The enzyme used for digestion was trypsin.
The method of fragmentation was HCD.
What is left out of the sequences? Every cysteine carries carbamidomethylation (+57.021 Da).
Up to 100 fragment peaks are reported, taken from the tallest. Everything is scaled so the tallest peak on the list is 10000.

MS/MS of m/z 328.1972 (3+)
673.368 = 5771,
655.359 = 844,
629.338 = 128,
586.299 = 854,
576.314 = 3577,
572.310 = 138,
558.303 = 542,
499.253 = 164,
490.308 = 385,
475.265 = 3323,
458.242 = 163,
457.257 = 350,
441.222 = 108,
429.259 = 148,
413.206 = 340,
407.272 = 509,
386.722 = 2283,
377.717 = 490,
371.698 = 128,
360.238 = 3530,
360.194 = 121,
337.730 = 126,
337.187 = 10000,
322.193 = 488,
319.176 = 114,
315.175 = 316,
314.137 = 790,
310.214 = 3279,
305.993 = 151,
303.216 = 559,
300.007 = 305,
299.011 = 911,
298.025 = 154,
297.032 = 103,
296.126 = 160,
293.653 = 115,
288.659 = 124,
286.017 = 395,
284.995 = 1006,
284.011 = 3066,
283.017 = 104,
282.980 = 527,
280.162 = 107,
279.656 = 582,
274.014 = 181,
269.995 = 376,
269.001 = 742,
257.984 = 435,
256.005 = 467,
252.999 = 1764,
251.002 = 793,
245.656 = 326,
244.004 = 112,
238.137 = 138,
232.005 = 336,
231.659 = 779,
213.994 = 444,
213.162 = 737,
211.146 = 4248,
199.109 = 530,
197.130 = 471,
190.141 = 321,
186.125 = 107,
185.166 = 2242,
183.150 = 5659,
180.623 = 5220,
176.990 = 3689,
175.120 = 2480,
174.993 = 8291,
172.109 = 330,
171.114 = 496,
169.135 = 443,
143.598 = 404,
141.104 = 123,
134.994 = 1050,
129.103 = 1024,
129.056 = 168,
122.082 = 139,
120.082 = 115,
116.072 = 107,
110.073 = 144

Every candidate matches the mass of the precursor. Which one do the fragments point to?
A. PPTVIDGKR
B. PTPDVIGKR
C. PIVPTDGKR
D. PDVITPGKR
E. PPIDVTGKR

C, namely PIVPTDGKR. b and y ions matched: 6 for A, 5 for B, 14 for C, 4 for D and 4 for E.

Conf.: 99%
Explained peaks:
175.120,y1
303.216,y2
360.238,y3
180.623,y3++
475.265,y4
238.137,y4++
576.314,y5
288.659,y5++
673.368,y6
337.187,y6++
386.722,y7++
211.146,b2
310.214,b3
407.272,b4
143.598,y2-NH3++
172.109,y3-NH3++
457.257,y4-H2O
458.242,y4-NH3
558.303,y5-H2O
279.656,y5-H2O++
655.359,y6-H2O
377.717,y7-H2O++
490.308,b5-H2O
183.150,a2
322.193,precursor-H2O+++
169.135,VP-CO internal
171.114,PT-CO internal
185.166,IV-CO internal
186.125,GK internal
197.130,VP internal
199.109,PT internal
213.162,IV internal
296.126,PTD-H2O internal
314.137,PTD internal
413.206,VPTD internal
499.253,PTDGK internal